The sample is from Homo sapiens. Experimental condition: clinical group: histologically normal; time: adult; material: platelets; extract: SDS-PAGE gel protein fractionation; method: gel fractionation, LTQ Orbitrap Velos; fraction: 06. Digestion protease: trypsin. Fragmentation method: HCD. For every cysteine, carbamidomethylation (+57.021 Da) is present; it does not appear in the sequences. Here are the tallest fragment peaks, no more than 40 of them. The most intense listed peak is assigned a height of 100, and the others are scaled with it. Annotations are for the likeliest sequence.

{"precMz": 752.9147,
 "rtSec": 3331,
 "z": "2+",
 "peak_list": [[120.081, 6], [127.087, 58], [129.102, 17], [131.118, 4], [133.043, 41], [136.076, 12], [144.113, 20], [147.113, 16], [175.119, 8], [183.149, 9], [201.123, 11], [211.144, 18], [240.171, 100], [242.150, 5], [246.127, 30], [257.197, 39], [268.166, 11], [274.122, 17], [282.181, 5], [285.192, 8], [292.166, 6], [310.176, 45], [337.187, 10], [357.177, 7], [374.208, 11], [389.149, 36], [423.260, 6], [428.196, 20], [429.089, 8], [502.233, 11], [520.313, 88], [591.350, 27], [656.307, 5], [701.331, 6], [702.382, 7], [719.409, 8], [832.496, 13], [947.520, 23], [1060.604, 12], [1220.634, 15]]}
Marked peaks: 129.102 y1-H2O, 133.043 immonium C(cam), 136.076 immonium Y, 144.113 a1, 147.113 y1, 183.149 int PL-CO, 211.144 int PL, 242.150 int LQ, 246.127 int IC-CO, 257.197 a2, 268.166 b2-NH3, 274.122 int IC, 282.181 int APL, 285.192 b2, 292.166 y2-H2O, 310.176 y2, 357.177 int DLQ, 374.208 int PLY, 389.149 int CLD, 423.260 y3, 428.196 b3-NH3, 502.233 int ICLD, 520.313 y4, 591.350 y5, 656.307 b5-NH3, 702.382 y6-NH3, 719.409 y6, 832.496 y7, 947.520 y8, 1060.604 y9, 1220.634 y10
Candidate: [Carbamyl]-KICLDLQAPLYK
Confidence in the match: 0.99
PTMs: carbamylation on the N-terminus
Molecular formula: C68H113N17O19S
Explained intensity: 74%
Backbone bonds with an ion: 10 of 11
From protein: Platelet factor 4 (PF4, P02776)
Location: 81-92
Species: Homo sapiens
Measured neutral mass: 1503.815 Da